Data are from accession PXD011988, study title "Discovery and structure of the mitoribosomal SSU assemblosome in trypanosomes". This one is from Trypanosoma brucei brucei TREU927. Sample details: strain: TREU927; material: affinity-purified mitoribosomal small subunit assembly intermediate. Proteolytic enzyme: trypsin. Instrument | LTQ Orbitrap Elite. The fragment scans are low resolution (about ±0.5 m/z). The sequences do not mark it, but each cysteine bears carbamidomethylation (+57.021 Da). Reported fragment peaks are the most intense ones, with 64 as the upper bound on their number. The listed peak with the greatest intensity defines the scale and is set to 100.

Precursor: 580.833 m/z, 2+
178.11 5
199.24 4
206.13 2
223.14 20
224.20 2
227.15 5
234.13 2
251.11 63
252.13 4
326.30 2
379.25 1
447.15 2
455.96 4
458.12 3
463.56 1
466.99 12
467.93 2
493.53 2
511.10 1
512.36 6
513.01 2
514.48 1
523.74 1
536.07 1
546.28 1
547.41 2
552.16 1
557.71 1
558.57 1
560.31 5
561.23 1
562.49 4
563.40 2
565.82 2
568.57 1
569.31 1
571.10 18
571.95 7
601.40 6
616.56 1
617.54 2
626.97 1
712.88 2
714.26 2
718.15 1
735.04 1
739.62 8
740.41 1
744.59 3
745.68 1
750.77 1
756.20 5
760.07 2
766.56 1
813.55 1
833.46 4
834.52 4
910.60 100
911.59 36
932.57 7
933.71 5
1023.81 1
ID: HLPVLPMTPR (99%)
Modifications: none; Theoretical neutral mass: 1159.6536 Da; Explained intensity: 62%; Bond coverage: 4 of 9; Protein match: Uncharacterized protein (Tb11.01.0500, Q384L5); Protein's organism: Trypanosoma brucei; Observed mass: 1159.651 Da
Interpreted peaks: 601.40 [y5], 910.60 [y8], 455.96 [y8²⁺], 512.36 [y9²⁺], 251.11 [b2], 447.15 [b4], 560.31 [b5], 223.14 [a2], 561.23 [b5+i], 911.59 [y8+i]